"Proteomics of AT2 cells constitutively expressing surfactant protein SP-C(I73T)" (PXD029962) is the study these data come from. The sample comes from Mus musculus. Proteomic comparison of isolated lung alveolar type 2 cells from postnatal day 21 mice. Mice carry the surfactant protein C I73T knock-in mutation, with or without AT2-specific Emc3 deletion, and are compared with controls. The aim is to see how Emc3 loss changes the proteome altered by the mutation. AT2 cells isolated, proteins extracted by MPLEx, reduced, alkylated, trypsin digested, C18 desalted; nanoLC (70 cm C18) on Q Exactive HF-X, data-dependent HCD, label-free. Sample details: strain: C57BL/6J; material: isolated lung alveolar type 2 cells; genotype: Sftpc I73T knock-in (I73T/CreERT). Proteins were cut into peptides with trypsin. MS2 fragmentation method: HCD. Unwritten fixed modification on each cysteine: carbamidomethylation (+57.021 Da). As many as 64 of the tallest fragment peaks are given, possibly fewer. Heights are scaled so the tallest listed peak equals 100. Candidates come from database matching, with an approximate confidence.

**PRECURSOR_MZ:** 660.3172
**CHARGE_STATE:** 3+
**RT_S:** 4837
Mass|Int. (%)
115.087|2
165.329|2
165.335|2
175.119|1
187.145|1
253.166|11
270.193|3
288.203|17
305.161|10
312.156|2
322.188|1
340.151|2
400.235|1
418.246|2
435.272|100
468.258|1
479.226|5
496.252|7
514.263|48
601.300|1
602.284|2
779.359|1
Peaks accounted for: nothing assigned
Possible sequences: {"DECLLPCKDAPELGYAK": "45%"}
Neutral mass: 1977.930 Da